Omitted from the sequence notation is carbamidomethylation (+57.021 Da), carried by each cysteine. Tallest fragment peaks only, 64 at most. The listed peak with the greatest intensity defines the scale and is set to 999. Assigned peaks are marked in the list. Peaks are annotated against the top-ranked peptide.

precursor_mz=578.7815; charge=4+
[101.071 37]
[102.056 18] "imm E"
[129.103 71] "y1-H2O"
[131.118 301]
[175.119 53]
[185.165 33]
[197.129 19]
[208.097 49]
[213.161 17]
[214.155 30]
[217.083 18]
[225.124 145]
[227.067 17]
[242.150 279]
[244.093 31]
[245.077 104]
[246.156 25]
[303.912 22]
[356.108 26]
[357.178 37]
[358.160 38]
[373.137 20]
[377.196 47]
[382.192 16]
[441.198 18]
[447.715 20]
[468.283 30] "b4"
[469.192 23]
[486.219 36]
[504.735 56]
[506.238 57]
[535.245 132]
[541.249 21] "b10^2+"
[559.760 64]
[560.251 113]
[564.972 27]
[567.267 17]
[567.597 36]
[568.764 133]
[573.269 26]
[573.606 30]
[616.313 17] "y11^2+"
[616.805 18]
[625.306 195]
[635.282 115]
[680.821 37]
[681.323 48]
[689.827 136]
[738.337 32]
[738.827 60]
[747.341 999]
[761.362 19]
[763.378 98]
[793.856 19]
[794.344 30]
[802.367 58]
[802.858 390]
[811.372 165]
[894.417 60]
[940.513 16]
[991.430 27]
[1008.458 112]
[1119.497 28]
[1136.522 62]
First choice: KPELPDGDNDDDVVADISNRK (possible)
Probably co-isolated: LQDEIQNMKEEMAR/3 at m/z 578.94, with y1 175.119, b2 242.150, y2 246.156, b3 357.178, y3 377.196, b4 486.219, y4 506.238, y5 635.282, y6 763.378, y7 894.417, y8 1008.458, y9 1136.522

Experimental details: The sample material stems from Mus musculus. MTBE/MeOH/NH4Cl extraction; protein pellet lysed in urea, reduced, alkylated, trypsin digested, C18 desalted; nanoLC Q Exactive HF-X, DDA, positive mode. Conditions of this sample: genotype: wild type; health: healthy. Digestion enzyme: trypsin. How were the spectra acquired? On Q Exactive HF-X, using HCD.